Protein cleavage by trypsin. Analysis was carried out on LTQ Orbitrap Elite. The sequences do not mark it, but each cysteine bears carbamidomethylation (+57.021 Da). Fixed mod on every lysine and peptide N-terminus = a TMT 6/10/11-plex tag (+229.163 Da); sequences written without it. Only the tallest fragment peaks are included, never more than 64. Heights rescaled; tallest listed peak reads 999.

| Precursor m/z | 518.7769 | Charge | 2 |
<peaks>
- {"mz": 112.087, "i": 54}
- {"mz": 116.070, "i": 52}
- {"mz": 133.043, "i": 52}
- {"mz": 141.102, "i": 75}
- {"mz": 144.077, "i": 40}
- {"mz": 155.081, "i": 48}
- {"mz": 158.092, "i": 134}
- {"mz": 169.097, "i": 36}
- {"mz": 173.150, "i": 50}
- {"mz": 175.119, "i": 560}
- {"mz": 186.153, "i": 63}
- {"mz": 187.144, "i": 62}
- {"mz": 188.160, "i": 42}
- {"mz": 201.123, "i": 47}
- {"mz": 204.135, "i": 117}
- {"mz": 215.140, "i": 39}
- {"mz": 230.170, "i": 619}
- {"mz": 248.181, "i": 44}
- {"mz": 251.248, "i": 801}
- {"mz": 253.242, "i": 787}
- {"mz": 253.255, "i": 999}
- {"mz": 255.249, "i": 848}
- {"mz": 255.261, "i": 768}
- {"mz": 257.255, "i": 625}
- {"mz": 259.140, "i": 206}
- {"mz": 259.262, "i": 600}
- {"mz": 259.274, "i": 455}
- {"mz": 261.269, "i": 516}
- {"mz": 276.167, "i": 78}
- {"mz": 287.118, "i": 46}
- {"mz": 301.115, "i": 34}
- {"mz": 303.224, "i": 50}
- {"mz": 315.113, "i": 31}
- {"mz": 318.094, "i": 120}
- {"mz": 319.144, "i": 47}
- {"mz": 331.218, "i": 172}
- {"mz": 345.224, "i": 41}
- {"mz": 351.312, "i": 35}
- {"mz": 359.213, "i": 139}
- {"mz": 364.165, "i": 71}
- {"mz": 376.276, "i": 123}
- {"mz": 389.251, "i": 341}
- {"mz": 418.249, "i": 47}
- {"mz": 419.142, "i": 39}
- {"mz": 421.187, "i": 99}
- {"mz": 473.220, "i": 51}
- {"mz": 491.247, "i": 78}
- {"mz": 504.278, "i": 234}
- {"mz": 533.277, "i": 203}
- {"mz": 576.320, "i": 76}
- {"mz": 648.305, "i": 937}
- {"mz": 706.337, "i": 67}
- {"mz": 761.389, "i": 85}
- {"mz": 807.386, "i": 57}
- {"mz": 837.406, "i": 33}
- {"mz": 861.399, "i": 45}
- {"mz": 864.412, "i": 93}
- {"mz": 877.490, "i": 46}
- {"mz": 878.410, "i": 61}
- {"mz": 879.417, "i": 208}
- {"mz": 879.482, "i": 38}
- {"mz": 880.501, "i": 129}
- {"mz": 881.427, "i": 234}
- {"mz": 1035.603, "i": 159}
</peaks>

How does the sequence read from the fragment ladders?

A neutral mass of 1035.539 Da follows from the precursor at m/z 518.7769 with charge 2+.

The y series goes from the C-terminus, and its starting value is water plus a proton (19.018):
y1 175.119: +156.101 = R
y2 276.167: +101.048 = T
y3 389.251: +113.084 = L/I
y4 504.278: +115.027 = D
y6 706.337: +202.059 = maybe A + M, or D + S; order not shown
Whole peptide (MH+) minus the last y ion: 330.21 = T with the terminal +229.16

The b ions, taken from the N-terminus, build up from a proton (1.007):
b1 331.218: +330.211 = T with the terminal +229.16
b2 418.249: +87.031 = S
b3 533.277: +115.028 = D
b4 648.305: +115.028 = D
b5 761.389: +113.084 = L/I
How far from the last b ion to MH+ minus water? 257.15 = maybe R + T; order not shown

The sequence assigned to this spectrum is TSDDITR, and its computed mass is 1035.540 Da. The mass differences alone cannot distinguish L from I.

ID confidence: near certain
Peak identities:
y1: 175.119
y2: 276.167
y3: 389.251
y4: 504.278
y6: 706.337
b1: 331.218
b2: 418.249
b3: 533.277
b4: 648.305
b5: 761.389
y1-NH3: 158.092
y2-NH3: 259.140
a1: 303.224
int(SDD): 318.094
R-NH3 immonium: 112.087
intact tag: 230.170